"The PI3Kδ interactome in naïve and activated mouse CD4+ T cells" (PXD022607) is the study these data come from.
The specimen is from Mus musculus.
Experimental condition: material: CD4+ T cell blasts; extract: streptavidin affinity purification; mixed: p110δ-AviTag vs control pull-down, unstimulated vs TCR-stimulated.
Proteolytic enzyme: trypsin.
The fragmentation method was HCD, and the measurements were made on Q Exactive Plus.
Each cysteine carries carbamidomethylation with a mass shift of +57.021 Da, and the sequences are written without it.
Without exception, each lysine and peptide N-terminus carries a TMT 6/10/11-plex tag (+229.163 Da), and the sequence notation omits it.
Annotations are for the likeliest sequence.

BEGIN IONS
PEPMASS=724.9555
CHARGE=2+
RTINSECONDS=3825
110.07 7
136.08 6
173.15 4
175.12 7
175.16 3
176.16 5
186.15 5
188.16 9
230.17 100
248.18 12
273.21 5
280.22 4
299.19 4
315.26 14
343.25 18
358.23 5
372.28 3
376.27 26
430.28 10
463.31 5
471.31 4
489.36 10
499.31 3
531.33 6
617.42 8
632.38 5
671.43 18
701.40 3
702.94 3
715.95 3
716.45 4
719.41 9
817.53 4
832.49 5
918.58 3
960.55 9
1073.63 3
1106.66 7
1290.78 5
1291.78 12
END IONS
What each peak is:
376.27 y1
489.36 y2
617.42 y3
817.53 y5
918.58 y6
1106.66 y8
343.25 b1
430.28 b2
531.33 b3
632.38 b4
719.41 b5
832.49 b6
960.55 b7
1073.63 b8
701.40 b5-H2O
315.26 a1
715.95 precursor-H2O 2+
230.17 cleaved tag
716.45 precursor-H2O 2+ 13C
Suggested sequence: LSTTSLQLK, probability 99%
Modified residues: only the fixed ones; Elemental formula: C59[13C]8H119N13[15N]2O19; Calculated monoisotopic mass: 1447.9016 Da; Backbone bonds with an ion: 8 of 8; Source protein: DNA-directed RNA polymerase I subunit RPA43 (Polr1f, Q78WZ7); Residues: 198-206; Taxon: Mus musculus; Order not shown by the fragments: none